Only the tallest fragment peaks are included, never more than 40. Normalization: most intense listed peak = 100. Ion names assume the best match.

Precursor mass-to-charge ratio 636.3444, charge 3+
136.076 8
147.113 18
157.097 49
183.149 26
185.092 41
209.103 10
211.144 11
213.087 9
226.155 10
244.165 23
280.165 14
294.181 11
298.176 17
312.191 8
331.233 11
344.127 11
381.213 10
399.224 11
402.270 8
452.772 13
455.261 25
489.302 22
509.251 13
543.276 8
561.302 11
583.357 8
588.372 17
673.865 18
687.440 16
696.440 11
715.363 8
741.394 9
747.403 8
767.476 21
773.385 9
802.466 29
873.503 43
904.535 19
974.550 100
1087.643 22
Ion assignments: 147.113 (y1 +K); 244.165 (y2 +P); 455.261 (y4 +PN); 583.357 (y5 +K); 696.440 (y6 +L); 767.476 (y7 +A); 904.535 (y8 +H); 452.772 (y8(2+)); 673.865 (y12(2+)); 747.403 (y13(2+) +F); 561.302 (b5); 773.385 (b7 +PD); 226.155 (y2-H2O); 344.127 (int(PDM))
Sequence: DGLKFPDMVHALKPNPK
Posterior probability: 99%
Runners-up: none in contention
Molecular formula: C87H139N23O23S
Precursor error: -1.1 ppm
Source protein: Catalase (KK1_011456, A0A151TDV4)
Residues: 175-191
Order not fixed by the main ion series: D1-K4, P6-D7, M8-V9, P14-N15

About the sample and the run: Species sampled: Cajanus cajan. Conditions of this sample: material: leaf. Protein digestion was performed with trypsin. The instrument in this experiment was Q Exactive HF.